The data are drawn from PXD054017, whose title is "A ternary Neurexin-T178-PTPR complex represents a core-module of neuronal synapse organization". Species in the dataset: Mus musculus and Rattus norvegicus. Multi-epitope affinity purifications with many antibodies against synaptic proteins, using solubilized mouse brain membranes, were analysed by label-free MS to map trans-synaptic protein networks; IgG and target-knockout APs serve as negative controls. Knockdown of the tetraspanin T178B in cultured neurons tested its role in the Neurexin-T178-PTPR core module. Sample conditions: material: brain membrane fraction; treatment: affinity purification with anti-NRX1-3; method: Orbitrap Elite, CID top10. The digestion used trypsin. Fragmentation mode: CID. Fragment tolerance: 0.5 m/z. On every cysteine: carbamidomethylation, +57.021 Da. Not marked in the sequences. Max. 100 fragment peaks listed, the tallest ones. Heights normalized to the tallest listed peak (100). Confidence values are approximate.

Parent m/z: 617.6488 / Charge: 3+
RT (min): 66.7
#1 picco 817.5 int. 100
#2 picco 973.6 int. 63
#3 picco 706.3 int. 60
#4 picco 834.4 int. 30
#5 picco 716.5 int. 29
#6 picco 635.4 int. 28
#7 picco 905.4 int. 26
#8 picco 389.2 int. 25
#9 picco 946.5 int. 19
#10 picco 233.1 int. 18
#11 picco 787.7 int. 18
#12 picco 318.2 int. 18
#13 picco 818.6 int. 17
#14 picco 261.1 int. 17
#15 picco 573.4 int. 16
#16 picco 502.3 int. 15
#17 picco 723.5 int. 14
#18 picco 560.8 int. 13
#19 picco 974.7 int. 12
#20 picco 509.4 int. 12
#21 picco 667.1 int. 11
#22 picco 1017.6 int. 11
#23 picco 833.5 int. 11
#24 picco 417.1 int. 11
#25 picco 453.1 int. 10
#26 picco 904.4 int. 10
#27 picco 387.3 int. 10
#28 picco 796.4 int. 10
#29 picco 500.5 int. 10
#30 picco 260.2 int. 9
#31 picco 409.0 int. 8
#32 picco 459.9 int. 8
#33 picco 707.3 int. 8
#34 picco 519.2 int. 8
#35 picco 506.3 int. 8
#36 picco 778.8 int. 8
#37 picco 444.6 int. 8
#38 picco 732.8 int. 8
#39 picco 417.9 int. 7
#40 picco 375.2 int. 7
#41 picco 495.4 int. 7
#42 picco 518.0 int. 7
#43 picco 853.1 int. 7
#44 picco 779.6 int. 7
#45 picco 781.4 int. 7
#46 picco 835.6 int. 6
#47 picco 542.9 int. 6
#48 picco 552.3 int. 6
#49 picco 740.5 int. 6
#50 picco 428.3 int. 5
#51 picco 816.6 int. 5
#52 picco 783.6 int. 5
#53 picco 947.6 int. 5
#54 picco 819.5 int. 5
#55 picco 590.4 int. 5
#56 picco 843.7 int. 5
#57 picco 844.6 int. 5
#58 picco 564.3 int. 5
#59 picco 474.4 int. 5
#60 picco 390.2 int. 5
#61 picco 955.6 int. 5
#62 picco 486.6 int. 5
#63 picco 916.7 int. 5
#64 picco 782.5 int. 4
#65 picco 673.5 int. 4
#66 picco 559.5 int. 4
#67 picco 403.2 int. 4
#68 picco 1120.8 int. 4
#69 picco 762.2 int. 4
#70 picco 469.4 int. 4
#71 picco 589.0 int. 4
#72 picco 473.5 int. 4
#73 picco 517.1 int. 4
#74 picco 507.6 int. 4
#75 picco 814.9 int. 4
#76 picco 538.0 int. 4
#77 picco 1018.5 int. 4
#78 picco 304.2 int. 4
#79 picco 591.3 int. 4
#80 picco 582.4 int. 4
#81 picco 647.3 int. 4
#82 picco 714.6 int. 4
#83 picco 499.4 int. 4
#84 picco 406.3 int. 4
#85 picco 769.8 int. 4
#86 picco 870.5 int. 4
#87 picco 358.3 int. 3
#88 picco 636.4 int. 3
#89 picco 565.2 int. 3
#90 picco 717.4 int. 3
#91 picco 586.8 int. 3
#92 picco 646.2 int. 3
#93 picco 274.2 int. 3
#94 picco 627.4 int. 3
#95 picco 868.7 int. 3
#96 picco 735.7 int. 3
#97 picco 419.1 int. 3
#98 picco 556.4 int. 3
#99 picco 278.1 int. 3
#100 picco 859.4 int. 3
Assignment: YNQLKDAIAQAEMDLK (confident)
Calculated monoisotopic mass: 1849.9244 Da
Precursor error: +0.1 ppm
Backbone bonds with an ion: 12 of 15
Neutral mass: 1849.925 Da
Residues whose order the peaks leave open: Y1-N2, D6-A7, L15-K16
Peak annotations:
260.2  y2
261.1  b2-NH3
278.1  b2
318.2  y5²⁺
358.3  y3-NH3
375.2  y3
389.2  b3-NH3
390.2  b3-NH3 13C
406.3  b3
453.1  y8²⁺
500.5  b9-H2O²⁺
502.3  b4-NH3
506.3  y4
509.4  b9²⁺
573.4  b10²⁺
635.4  y5
636.4  y5 13C
647.3  b5
667.1  y12²⁺
706.3  y6
707.3  y6 13C
723.5  y13²⁺
787.7  y14²⁺ or b14-H2O²⁺
796.4  b14²⁺
817.5  y7-NH3
818.6  y7-NH3 13C
833.5  b7
834.4  y7
835.6  y7 13C
905.4  y8
946.5  b8
947.6  b8 13C
1017.6  b9